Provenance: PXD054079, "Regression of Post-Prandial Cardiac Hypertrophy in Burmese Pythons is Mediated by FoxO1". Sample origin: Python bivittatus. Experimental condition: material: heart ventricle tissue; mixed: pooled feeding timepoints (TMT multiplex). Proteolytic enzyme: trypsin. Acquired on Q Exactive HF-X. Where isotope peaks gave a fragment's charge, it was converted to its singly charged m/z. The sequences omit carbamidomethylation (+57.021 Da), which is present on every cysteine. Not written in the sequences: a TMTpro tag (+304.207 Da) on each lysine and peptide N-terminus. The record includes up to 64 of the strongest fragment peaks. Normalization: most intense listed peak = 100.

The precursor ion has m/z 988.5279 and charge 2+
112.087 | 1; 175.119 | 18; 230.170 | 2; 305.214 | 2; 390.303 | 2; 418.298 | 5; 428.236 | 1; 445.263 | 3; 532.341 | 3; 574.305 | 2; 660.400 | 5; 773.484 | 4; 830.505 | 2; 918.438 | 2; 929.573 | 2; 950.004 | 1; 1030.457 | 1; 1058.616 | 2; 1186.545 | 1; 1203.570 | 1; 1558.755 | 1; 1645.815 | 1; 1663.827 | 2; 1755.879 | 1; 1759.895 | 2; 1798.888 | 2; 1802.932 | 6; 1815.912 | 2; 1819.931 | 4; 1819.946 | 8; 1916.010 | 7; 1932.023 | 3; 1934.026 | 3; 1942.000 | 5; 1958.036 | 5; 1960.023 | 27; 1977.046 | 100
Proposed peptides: {"LNQIGVENTEENRR": "99%"}
Molecular formula: C75[13C]7H139N25[15N]2O29; Calculated mass: 1975.0408 Da; Error: +0.2 ppm; Matched intensity: 24%; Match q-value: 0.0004; Source protein: Fructose-bisphosphate aldolase (ALDOC, A0A9F2RCU9); Residues: 53-66; Precursor neutral mass: 1975.041 Da; Stretches of unproven order: N8-E10, N12-R13
Labelled peaks:
112.09  imm. R-NH3
175.12  y1
305.21  cleaved tag
390.30  a1
418.30  b1
428.24  y3-NH3
445.26  y3
532.34  b2
574.31  y4
660.40  b3
773.48  b4
830.51  b5
918.44  y7
929.57  b6
1030.46  y8-NH3
1058.62  b7
1186.55  y10-NH3
1203.57  y10
1558.76  y13